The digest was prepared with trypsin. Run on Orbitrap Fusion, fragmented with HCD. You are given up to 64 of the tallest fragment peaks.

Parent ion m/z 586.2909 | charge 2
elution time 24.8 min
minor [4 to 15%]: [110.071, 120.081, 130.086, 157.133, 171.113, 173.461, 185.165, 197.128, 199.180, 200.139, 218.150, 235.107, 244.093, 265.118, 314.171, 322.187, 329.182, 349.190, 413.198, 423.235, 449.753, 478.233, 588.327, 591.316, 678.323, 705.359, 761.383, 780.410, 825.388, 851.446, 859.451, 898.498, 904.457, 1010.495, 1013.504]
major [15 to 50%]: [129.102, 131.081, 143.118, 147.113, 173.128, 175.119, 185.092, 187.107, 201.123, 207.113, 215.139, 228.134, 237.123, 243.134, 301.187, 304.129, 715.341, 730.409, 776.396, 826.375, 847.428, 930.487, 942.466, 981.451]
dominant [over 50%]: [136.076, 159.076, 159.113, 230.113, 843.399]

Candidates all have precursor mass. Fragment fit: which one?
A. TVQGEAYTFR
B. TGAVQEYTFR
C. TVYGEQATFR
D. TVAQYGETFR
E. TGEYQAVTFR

Answer: B
b and y ions matched in the spectrum: 6 for A, 10 for B, 5 for C, 4 for D and 5 for E.

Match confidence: almost certain
Annotated peaks: 843.399 (y6) | 136.076 (immonium Y) | 230.113 (b3) | 159.076 (b2) | 715.341 (y5) | 237.123 (YT-28 internal) | 942.466 (y7) | 175.119 (y1) | 826.375 (y6-17) | 143.118 (AV-28 internal) | 131.081 (a2) | 301.187 (a4) | 228.134 (VQ internal) | 171.113 (AV internal) | 120.081 (immonium F) | 1013.504 (y8) | 825.388 (y6-18) | 423.235 (y3) | 329.182 (b4) | 413.198 (y6-18^2) | 265.118 (YT internal) | 322.187 (y2) | 200.139 (VQ-28 internal)